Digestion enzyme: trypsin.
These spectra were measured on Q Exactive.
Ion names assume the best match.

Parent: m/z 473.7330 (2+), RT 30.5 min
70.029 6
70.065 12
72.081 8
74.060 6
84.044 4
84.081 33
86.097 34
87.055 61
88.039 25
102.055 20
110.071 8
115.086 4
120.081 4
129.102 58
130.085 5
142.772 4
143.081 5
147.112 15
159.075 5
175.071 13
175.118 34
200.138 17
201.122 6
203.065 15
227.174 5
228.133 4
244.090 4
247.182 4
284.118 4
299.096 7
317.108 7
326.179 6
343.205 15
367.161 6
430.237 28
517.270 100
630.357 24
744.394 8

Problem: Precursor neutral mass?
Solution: Computed: 945.451 Da. Method: (m/z − 1.00728) × 2.

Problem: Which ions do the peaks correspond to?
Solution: 70.07 is imm. P, 86.10 is imm. L/I, 87.06 is imm. N, 88.04 is a1, 175.07 is a2, 175.12 is y1, 200.14 is int. NL-28, 201.12 is int. LS, 203.07 is b2, 228.13 is int. NL, 299.10 is b3-18, 317.11 is b3, 326.18 is y3-17, 343.21 is y3, 430.24 is y4, 517.27 is y5, 630.36 is y6, 744.39 is y7

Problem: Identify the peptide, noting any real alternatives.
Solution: {"DSNLSSPAR": "99%"}

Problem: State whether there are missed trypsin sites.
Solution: No missed cleavages.

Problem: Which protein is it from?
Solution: SAGA complex/transcription factor TFIID complex subunit TAF5 (TAF5, P38129), residues 410 to 418.